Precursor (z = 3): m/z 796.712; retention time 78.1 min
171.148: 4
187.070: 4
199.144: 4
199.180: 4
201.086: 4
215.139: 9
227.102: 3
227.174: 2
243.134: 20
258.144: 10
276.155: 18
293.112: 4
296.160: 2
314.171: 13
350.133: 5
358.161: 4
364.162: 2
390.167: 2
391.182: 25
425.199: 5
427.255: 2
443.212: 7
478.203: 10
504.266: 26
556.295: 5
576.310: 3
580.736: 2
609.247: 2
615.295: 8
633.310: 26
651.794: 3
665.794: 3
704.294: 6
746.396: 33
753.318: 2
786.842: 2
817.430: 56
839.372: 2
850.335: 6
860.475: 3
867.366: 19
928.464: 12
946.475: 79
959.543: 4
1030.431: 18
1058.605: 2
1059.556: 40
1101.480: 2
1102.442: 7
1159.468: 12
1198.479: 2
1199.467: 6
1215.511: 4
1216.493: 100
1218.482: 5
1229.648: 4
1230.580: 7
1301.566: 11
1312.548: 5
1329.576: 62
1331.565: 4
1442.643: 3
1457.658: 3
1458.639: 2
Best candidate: NPEHPEYYEGLIEALEIDEK
Probability: 99%
Lower-ranked matches: none found
Cleavages seen: 14 of 19
From protein: NMDA receptor-regulated protein 1 (SMACR_03026, A0A8S8ZTY5)
Residues: 251-270
Protein's organism: Sordaria macrospora
Measured neutral mass: 2387.114 Da
Residues whose order the peaks leave open: N1-H4, P5-E6, E19-K20
Peak labels: 187.070 is EG internal; 199.180 is LI-CO internal; 201.086 is EA internal; 215.139 is IE-CO internal; 227.102 is PE internal; 227.174 is LI internal; 243.134 is IE internal; 258.144 is y2-H2O; 276.155 is y2; 293.112 is EY internal; 296.160 is IEA-H2O internal; 314.171 is IEA internal; 350.133 is YEG internal; 358.161 is EID internal; 364.162 is PEH internal; 390.167 is PEY internal; 391.182 is y3; 427.255 is LIEA internal; 443.212 is EALE internal; 478.203 is b4; 504.266 is y4; 615.295 is y5-H2O; 633.310 is y5; 704.294 is b6; 746.396 is y6; 753.318 is PEHPEY internal; 817.430 is y7; 839.372 is a7; 850.335 is b7-NH3; 867.366 is b7; 928.464 is y8-H2O; 946.475 is y8; 1030.431 is b8; 1059.556 is y9; 1159.468 is b9; 1198.479 is b10-H2O; 1199.467 is b10-NH3; 1216.493 is b10; 1229.648 is y11; 1312.548 is b11-NH3; 1329.576 is b11; 1442.643 is b12

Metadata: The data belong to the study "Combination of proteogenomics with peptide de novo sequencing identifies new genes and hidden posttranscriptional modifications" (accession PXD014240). The sample derives from Sordaria macrospora. Digestion protease: trypsin.